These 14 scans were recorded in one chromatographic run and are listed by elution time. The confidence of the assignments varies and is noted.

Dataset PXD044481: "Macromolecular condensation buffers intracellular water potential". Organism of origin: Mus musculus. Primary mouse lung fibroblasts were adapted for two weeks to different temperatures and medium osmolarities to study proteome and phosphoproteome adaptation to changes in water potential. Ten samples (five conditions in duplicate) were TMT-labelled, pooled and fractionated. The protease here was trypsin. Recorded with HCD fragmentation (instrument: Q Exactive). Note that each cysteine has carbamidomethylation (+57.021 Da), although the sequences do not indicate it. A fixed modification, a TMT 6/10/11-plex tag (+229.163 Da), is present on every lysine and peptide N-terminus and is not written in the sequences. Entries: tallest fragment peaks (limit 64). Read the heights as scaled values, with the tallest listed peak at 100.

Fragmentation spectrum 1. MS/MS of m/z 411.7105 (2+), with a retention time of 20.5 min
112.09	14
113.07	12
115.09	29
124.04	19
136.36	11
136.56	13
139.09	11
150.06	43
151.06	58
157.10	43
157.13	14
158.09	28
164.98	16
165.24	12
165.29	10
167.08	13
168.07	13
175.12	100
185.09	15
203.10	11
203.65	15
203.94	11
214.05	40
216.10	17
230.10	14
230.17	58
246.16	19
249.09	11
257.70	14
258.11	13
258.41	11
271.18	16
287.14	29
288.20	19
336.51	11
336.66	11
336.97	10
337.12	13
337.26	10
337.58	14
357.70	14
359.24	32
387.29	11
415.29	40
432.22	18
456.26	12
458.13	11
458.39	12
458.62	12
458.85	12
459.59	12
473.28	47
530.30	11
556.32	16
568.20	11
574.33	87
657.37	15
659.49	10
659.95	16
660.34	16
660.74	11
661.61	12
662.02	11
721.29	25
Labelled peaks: nothing assigned
Interpretation: no peptide assigned
Neutral mass: 821.406 Da

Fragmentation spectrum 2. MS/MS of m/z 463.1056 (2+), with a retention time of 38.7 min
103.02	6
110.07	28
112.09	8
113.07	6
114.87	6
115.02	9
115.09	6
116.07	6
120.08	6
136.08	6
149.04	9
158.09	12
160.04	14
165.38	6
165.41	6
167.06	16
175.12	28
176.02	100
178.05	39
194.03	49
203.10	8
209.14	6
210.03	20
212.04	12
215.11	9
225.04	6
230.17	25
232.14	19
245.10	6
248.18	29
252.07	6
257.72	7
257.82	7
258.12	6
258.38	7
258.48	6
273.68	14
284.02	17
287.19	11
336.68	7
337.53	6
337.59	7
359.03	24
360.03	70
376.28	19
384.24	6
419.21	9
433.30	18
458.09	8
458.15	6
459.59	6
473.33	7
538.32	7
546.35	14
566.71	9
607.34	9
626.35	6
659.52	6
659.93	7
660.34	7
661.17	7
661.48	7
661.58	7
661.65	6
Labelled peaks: nothing assigned
Interpretation: no reliable match
Neutral mass: 924.197 Da

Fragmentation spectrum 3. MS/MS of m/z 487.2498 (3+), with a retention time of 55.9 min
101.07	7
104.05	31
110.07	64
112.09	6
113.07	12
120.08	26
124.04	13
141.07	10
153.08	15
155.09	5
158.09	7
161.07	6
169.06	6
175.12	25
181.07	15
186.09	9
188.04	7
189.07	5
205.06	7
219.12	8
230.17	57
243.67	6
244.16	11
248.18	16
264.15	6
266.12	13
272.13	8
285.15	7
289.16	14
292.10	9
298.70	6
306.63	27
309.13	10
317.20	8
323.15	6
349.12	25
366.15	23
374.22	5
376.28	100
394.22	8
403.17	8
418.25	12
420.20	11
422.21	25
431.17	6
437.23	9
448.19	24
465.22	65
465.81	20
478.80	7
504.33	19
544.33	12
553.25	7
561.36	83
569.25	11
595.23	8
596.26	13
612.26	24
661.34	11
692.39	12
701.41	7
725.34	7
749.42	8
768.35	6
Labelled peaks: nothing assigned
Interpretation: none found
Neutral mass: 1458.728 Da

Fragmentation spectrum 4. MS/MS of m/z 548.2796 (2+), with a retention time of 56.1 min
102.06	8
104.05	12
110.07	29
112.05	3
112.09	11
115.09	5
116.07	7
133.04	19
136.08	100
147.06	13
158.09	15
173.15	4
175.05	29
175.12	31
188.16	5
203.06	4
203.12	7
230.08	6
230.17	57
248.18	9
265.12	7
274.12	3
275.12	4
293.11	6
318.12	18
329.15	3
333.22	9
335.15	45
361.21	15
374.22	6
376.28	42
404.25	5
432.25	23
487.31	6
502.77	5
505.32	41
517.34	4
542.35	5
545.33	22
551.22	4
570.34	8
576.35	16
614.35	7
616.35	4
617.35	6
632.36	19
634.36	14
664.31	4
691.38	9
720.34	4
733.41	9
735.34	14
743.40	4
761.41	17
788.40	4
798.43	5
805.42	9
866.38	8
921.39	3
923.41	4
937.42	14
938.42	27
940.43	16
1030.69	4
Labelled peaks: {"175.12": "y1 +R", "335.15": "y2 +C", "551.22": "y4 +SE", "664.31": "y5 +L", "735.34": "y6 +A", "361.21": "b1 +M", "432.25": "b2 +A", "545.33": "b3 +L", "632.36": "b4 +S", "761.41": "b5 +E", "158.09": "y1-NH3", "318.12": "y2-NH3", "614.35": "b4-H2O", "743.40": "b5-H2O", "333.22": "a1", "404.25": "a2", "517.34": "a3", "733.41": "a5", "102.06": "immonium E", "104.05": "immonium M", "112.09": "immonium R-NH3", "133.04": "immonium C(cam)", "230.17": "cleaved tag"}
Interpretation: MALSECR
ID confidence: firm, 99%
Backbone bonds with an ion: 6 of 6; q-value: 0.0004; Neutral mass: 1094.545 Da

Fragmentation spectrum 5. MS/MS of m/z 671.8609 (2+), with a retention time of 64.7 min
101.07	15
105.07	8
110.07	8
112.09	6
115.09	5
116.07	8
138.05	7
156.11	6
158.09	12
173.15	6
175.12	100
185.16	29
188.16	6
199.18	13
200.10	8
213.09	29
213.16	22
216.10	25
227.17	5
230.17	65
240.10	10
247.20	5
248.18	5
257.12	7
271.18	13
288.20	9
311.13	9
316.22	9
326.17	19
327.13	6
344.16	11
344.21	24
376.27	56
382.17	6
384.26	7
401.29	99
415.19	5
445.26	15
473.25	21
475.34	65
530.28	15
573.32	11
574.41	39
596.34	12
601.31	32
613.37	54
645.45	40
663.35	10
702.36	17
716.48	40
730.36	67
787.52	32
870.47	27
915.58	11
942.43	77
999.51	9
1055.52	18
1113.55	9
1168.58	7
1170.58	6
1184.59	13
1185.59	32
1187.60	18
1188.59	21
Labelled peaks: {"175.12": "y1 +R", "288.20": "y2 +I", "401.29": "y3 +L", "613.37": "y5 +PD", "870.47": "y8 +GAE", "999.51": "y9 +E", "344.21": "b1 +N", "473.25": "b2 +E", "530.28": "b3 +G", "601.31": "b4 +A", "730.36": "b5 +E", "942.43": "b7 +PD", "1055.52": "b8 +L", "158.09": "y1-NH3", "271.18": "y2-NH3", "384.26": "y3-NH3", "596.34": "y5-NH3", "316.22": "a1", "445.26": "a2", "573.32": "a4", "702.36": "a5", "663.35": "precursor-NH3^2+", "199.18": "LI-CO internal", "213.09": "PD internal", "227.17": "LI internal", "326.17": "PDL internal", "112.09": "immonium R-NH3", "230.17": "cleaved tag"}
Interpretation: NEGAEPDLIR
ID confidence: firm, 99%
Backbone bonds with an ion: 8 of 9; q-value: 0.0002; Neutral mass: 1341.707 Da

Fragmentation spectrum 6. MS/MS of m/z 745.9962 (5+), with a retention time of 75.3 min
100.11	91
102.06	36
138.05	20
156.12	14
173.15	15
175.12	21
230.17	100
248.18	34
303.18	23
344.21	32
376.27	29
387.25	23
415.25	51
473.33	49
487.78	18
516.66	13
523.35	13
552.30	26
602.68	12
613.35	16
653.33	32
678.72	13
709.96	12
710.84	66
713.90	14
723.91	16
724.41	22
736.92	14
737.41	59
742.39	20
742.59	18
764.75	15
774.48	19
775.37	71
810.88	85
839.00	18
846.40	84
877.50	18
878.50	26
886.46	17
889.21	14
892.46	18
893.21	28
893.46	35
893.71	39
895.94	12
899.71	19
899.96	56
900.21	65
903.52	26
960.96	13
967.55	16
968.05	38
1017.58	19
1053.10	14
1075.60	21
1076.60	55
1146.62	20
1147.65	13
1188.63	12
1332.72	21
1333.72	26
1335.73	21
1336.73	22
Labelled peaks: nothing assigned
Interpretation: unidentified
Neutral mass: 3724.945 Da

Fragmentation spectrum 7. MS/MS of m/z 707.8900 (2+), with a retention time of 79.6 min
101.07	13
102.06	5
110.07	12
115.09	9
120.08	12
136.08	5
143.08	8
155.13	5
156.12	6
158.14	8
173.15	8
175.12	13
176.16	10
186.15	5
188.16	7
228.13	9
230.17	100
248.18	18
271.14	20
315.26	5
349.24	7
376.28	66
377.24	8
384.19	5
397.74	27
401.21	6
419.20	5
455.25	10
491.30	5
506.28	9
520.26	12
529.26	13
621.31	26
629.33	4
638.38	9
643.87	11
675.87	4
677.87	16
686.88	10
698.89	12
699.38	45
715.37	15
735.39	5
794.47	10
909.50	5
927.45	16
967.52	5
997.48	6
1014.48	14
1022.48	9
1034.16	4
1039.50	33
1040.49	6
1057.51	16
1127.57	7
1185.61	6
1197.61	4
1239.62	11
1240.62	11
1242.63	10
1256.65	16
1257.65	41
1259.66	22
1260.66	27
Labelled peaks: {"376.28": "y1 +K", "491.30": "y2 +D", "794.47": "y4 +RF", "397.74": "y4^2+", "909.50": "y5 +D", "455.25": "y5^2+", "377.24": "b1 +F", "506.28": "b2 +E", "621.31": "b3 +D", "1039.50": "b6 +RFD", "520.26": "b6^2+", "1022.48": "b6-NH3", "349.24": "a1", "698.89": "precursor-H2O^2+", "699.38": "precursor-NH3^2+", "419.20": "DRF internal", "102.06": "immonium E", "120.08": "immonium F", "230.17": "cleaved tag"}
Interpretation: FEDRFDK
ID confidence: firm, 99%
Backbone bonds with an ion: 5 of 6; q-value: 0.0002; Neutral mass: 1413.765 Da

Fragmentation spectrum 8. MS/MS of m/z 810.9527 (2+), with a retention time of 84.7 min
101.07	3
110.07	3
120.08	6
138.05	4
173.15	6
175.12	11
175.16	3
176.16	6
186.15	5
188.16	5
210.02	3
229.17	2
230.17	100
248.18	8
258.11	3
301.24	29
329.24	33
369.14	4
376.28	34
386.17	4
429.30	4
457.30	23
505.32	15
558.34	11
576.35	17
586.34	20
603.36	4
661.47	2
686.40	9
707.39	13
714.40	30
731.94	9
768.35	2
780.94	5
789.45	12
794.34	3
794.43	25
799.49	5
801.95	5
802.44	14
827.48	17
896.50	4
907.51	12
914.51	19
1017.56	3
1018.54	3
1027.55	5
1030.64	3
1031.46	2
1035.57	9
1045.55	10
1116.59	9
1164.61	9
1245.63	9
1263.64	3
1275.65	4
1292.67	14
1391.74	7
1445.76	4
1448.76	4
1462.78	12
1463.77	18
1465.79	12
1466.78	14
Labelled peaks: {"376.28": "y1 +K", "505.32": "y2 +E", "576.35": "y3 +A", "707.39": "y4 +M", "794.43": "y5 +S", "907.51": "y6 +L", "1035.57": "y7 +Q", "1164.61": "y8 +E", "1292.67": "y9 +Q", "329.24": "b1 +V", "457.30": "b2 +Q", "586.34": "b3 +E", "714.40": "b4 +Q", "827.48": "b5 +L", "914.51": "b6 +S", "1045.55": "b7 +M", "1116.59": "b8 +A", "1245.63": "b9 +E", "1017.56": "y7-H2O", "1018.54": "y7-NH3", "1275.65": "y9-NH3", "896.50": "b6-H2O", "1027.55": "b7-H2O", "301.24": "a1", "429.30": "a2", "558.34": "a3", "686.40": "a4", "799.49": "a5", "801.95": "precursor-H2O^2+", "802.44": "precursor-NH3^2+", "258.11": "QE internal", "386.17": "QEQ internal", "101.07": "immonium Q", "230.17": "cleaved tag"}
Interpretation: VQEQLSMAEK
ID confidence: firm, 99%
Backbone bonds with an ion: 9 of 9; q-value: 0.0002; Neutral mass: 1619.891 Da

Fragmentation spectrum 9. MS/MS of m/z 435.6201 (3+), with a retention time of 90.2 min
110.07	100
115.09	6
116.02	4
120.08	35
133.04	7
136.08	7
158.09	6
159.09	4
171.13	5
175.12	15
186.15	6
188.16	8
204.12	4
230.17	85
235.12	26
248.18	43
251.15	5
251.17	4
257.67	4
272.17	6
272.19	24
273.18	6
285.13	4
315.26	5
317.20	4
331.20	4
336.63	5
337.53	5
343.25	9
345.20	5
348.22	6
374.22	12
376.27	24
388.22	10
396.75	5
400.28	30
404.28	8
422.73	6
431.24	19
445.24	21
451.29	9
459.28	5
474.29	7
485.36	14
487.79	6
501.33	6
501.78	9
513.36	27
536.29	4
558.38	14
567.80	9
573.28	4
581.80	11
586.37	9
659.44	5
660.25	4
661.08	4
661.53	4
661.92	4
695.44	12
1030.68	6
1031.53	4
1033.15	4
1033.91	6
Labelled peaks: {"175.12": "y1 +R", "695.44": "y3 +YK", "348.22": "y3^2+", "396.75": "y4^2+ +P", "343.25": "b1 +L", "400.28": "b2 +G", "513.36": "b3 +L", "158.09": "y1-NH3", "315.26": "a1", "485.36": "a3", "136.08": "immonium Y", "230.17": "cleaved tag"}
Interpretation: LGLPYKR
ID confidence: tentative, 60%
Neutral mass: 1303.838 Da

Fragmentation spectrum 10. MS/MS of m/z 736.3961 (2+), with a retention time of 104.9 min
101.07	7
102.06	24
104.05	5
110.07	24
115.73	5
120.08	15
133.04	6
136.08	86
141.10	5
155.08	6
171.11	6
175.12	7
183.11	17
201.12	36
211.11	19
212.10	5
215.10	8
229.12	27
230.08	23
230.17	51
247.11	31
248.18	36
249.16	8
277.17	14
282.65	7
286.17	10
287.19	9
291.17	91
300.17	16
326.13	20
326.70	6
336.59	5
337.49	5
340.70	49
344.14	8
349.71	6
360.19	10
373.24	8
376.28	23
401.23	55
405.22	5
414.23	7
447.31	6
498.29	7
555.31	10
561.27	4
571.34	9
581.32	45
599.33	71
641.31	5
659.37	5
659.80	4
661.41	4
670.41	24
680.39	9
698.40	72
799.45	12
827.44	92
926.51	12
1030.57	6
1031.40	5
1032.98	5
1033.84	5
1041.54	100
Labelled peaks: nothing assigned
Interpretation: none found
Neutral mass: 1470.778 Da

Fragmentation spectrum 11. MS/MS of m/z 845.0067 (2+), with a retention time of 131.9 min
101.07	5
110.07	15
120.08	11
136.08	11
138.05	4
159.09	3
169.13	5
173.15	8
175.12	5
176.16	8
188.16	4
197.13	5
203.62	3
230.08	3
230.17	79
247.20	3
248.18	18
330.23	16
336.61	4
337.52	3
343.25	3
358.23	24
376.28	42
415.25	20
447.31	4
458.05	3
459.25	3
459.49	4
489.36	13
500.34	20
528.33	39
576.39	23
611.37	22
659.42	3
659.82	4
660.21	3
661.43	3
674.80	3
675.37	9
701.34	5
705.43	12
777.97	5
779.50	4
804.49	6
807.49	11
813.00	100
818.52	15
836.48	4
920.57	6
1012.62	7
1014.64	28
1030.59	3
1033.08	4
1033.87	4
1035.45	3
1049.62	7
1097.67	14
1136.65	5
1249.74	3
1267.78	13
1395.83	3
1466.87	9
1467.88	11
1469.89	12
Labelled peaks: nothing assigned
Interpretation: none found
Neutral mass: 1687.999 Da

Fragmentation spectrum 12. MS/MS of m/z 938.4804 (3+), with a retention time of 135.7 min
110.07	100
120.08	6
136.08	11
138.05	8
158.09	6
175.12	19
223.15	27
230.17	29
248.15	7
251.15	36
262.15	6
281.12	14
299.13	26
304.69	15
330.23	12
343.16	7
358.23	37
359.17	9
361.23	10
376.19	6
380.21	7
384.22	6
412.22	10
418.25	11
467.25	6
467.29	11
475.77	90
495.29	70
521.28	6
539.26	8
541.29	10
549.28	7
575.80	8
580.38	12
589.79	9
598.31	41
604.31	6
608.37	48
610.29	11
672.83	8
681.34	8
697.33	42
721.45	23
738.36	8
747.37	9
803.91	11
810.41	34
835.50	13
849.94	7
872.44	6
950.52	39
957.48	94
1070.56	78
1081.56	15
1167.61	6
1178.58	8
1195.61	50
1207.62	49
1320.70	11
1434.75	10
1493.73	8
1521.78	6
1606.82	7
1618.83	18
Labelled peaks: {"175.12": "y1 +R", "262.15": "y2 +S", "376.19": "y3 +N", "539.26": "y4 +Y", "610.29": "y5 +A", "697.33": "y6 +S", "810.41": "y7 +I", "957.48": "y8 +F", "1070.56": "y9 +L", "1207.62": "y10 +H", "604.31": "y10^2+", "1320.70": "y11 +L", "1434.75": "y12 +N", "1521.78": "y13 +S", "1618.83": "y14 +P", "358.23": "b1 +Q", "495.29": "b2 +H", "248.15": "b2^2+", "608.37": "b3 +I", "304.69": "b3^2+", "721.45": "b4 +L", "361.23": "b4^2+", "835.50": "b5 +N", "418.25": "b5^2+", "950.52": "b6 +D", "475.77": "b6^2+", "1081.56": "b7 +M", "541.29": "b7^2+", "1195.61": "b8 +N", "598.31": "b8^2+", "1493.73": "b11 +PSN", "747.37": "b11^2+", "1606.82": "b12 +L", "803.91": "b12^2+", "872.44": "b13^2+ +H", "158.09": "y1-NH3", "359.17": "y3-NH3", "467.25": "b6-NH3^2+", "1178.58": "b8-NH3", "589.79": "b8-NH3^2+", "681.34": "b10-H2O^2+", "738.36": "b11-H2O^2+", "330.23": "a1", "467.29": "a2", "580.38": "a3", "1167.61": "a8", "223.15": "HI-CO internal", "251.15": "HI internal", "281.12": "NPS-H2O internal", "299.13": "NPS internal", "343.16": "LND internal", "412.22": "PSNL internal", "549.28": "PSNLH internal", "110.07": "immonium H", "120.08": "immonium F", "136.08": "immonium Y", "230.17": "cleaved tag"}
Interpretation: QHILNDMNPSNLHLFISAYNSR
ID confidence: firm, 99%
Backbone bonds with an ion: 21 of 21; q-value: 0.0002; Neutral mass: 2812.419 Da

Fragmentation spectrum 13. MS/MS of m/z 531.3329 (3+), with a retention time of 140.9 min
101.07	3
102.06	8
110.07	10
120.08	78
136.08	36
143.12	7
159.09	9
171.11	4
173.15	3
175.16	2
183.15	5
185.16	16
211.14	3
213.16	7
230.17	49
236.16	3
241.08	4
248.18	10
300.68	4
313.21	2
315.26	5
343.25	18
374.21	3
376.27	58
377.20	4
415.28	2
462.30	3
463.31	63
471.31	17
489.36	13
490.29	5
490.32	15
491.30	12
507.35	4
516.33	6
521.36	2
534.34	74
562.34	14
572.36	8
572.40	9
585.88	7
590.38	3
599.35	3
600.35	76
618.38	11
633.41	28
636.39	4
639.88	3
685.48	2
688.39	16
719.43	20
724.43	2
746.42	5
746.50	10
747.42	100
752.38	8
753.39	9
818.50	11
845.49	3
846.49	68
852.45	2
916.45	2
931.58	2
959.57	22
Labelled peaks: {"376.27": "y1 +K", "463.31": "y2 +S", "534.34": "y3 +A", "633.41": "y4 +V", "746.50": "y5 +L", "343.25": "b1 +L", "471.31": "b2 +Q", "600.35": "b3 +E", "747.42": "b4 +F", "846.49": "b5 +V", "959.57": "b6 +L", "516.33": "y3-H2O", "315.26": "a1", "572.36": "a3", "719.43": "a4", "818.50": "a5", "931.58": "a6", "143.12": "VA-CO internal", "171.11": "VA internal", "185.16": "VL-CO internal", "213.16": "VL internal", "101.07": "immonium Q", "102.06": "immonium E", "120.08": "immonium F", "230.17": "cleaved tag"}
Interpretation: LQEFVLVASK
ID confidence: firm, 99%
Backbone bonds with an ion: 9 of 9; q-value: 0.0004; Neutral mass: 1590.977 Da

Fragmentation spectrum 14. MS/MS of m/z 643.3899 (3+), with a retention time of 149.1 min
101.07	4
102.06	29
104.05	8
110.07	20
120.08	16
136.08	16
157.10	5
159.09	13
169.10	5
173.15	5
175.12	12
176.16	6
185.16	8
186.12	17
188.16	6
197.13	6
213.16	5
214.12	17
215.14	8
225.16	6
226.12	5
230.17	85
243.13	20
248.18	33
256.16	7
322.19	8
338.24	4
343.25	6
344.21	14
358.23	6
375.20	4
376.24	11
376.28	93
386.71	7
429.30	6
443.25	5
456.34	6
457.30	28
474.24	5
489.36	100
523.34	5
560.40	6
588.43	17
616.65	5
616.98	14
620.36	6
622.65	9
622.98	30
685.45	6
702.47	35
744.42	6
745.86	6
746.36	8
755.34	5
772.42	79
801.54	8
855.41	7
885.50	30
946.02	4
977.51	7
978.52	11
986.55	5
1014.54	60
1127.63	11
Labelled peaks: {"376.28": "y1 +K", "489.36": "y2 +L", "588.43": "y3 +V", "702.47": "y4 +N", "801.54": "y5 +V", "344.21": "b1 +N", "457.30": "b2 +L", "772.42": "b4 +WE", "885.50": "b5 +L", "1014.54": "b6 +E", "1127.63": "b7 +L", "685.45": "y4-NH3", "429.30": "a2", "744.42": "a4", "986.55": "a6", "185.16": "LV-CO internal", "186.12": "VN-CO internal", "213.16": "LV internal", "214.12": "VN internal", "215.14": "EL-CO internal", "243.13": "EL internal", "102.06": "immonium E", "159.09": "immonium W", "230.17": "cleaved tag"}
Interpretation: NLWELELVNVLK
ID confidence: firm, 99%
Backbone bonds with an ion: 10 of 11; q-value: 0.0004; Neutral mass: 1927.148 Da